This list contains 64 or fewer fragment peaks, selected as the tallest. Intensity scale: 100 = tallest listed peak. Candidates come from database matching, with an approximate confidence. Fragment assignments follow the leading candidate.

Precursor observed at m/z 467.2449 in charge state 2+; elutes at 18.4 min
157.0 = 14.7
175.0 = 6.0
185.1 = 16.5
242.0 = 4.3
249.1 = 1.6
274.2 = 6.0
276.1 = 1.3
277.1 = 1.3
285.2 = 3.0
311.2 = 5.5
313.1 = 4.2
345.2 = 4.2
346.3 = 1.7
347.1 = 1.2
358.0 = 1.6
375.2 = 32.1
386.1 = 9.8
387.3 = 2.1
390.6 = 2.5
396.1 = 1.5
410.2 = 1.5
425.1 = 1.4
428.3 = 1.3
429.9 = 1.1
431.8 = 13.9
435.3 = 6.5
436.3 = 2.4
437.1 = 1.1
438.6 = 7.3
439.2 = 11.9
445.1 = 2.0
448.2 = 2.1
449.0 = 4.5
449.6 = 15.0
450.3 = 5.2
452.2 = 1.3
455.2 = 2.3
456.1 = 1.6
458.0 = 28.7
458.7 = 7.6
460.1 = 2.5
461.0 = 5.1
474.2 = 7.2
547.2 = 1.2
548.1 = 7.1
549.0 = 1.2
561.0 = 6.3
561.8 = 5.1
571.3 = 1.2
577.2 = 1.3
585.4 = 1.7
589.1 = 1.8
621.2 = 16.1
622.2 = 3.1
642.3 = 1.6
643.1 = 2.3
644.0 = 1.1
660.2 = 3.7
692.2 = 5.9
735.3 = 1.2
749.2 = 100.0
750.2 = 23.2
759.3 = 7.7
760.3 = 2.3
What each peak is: 157.0 = a2 or y1-H2O, 175.0 = y1, 185.1 = b2, 242.0 = b3, 274.2 = y2, 311.2 = y5++, 313.1 = b4, 345.2 = y3, 375.2 = y7++, 431.8 = y8++, 458.0 = precursor-H2O++, 460.1 = b5, 474.2 = y4, 621.2 = y5, 622.2 = y5 isotope, 660.2 = b7, 692.2 = y6, 749.2 = y7, 750.2 = y7 isotope, 759.3 = b8, 760.3 = b8 isotope
Ranked matches: {"ALGAM(ox)EAVR": "near certain, 99%"}
Formula: C38H68N12O13S
Precursor mass error: +0.3 ppm
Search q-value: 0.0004
Neutral mass: 932.475 Da
Specificity: one end was not made by the enzyme
Stretches of unproven order: none

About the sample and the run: Sample details: run type: standard; material: synthetic tryptic peptide pool. Setup: Orbitrap Fusion ETD, CID. Low-resolution MS/MS; allow 0.5 m/z on fragment masses. Source: synthetic peptides.